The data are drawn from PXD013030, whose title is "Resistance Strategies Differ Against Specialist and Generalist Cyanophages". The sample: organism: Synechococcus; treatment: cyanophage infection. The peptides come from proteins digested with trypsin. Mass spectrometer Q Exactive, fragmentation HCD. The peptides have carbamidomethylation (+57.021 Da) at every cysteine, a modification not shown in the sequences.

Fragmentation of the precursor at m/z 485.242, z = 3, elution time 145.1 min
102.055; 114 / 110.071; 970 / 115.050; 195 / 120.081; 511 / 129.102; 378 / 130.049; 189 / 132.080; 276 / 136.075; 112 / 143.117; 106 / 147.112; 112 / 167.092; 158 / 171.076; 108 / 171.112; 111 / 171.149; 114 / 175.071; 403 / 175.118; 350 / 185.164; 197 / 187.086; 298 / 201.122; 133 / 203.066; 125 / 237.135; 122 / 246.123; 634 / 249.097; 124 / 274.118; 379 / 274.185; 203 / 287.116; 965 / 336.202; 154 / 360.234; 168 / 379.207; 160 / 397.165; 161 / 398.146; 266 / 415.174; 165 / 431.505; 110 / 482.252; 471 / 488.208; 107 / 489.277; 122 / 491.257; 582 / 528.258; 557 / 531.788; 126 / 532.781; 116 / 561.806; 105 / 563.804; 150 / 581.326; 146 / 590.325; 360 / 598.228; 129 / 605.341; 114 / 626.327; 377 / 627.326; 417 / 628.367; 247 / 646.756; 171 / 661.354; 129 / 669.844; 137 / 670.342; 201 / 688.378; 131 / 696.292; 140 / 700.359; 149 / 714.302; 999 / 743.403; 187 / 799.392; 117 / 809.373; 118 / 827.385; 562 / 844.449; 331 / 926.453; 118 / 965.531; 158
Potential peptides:
1. DSERPEIVLQHM, 99%
PTMs: none; Intensity explained: 45%; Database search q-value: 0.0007; Measured neutral mass: 1452.704 Da; Peptide ends: one end was not made by the enzyme; Order not shown by the fragments: P5-E6, H11-M12
Annotated peaks: 287.12 y2; 415.17 y3; 528.26 y4; 627.33 y5; 561.81 y9^2+; 626.33 y10^2+; 669.84 y11^2+; 203.07 b2; 488.21 b4; 714.30 b6; 827.39 b7; 926.45 b8; 397.17 y3-H2O; 398.15 y3-NH3; 696.29 b6-H2O; 809.37 b7-H2O; 175.07 a2; 799.39 a7; 379.21 int LQH; 102.06 imm(E); 110.07 imm(H); 670.34 y11^2+ 13C